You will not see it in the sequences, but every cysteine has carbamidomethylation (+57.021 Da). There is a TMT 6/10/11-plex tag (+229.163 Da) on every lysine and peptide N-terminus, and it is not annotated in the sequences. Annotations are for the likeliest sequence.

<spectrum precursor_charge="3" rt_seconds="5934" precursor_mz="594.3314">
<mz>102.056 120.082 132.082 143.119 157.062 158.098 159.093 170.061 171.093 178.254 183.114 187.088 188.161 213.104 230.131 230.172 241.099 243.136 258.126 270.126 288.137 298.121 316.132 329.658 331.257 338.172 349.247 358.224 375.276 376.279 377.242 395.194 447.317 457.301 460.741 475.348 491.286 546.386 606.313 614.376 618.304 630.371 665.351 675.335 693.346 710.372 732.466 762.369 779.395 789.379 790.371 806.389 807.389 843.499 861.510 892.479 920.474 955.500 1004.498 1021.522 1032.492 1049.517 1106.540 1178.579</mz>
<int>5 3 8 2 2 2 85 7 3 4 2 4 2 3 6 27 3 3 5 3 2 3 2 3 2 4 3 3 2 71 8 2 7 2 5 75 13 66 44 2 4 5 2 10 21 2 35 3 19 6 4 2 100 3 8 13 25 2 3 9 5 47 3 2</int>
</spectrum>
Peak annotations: y1 (376.279) | y2 (475.348) | y3 (546.386) | y4 (732.466) | y5 (861.510) | b1 (377.242) | b2 (491.286) | b3 (606.313) | b4 (693.346) | b5 (807.389) | b6 (920.474) | b7 (1049.517) | y4-NH3++ (358.224) | y5-H2O (843.499) | b4-H2O (675.335) | b5-H2O (789.379) | b7-NH3 (1032.492) | a1 (349.247) | a4 (665.351) | a5 (779.395) | a6 (892.479) | a7 (1021.522) | int WA-CO (230.131) | int LE (243.136) | int WA (258.126) | int EW-CO (288.137) | int EW-H2O (298.121) | int EW (316.132) | imm E (102.056) | imm F (120.082) | imm W (159.093) | intact tag (230.172)
Sequence: FNDSNLEWAVK
Confidence: 0.99
Monoisotopic mass: 1779.9561 Da; Precursor mass error: +9.1 ppm; Protein: Ig domain protein (Dhaf_4481, B8FWI4); Protein positions: 480-490; Species: Desulfitobacterium hafniense; Order taken from the database: none

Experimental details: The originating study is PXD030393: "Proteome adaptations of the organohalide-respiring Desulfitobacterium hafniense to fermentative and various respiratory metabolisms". Source species: Desulfitobacterium hafniense DCB-2. Sample conditions: strain: DCB-2; material: cells; extract: OFF-Gel peptide fraction; fraction: 02. The protease used was trypsin. Which instrument and fragmentation? Orbitrap Fusion Lumos and HCD.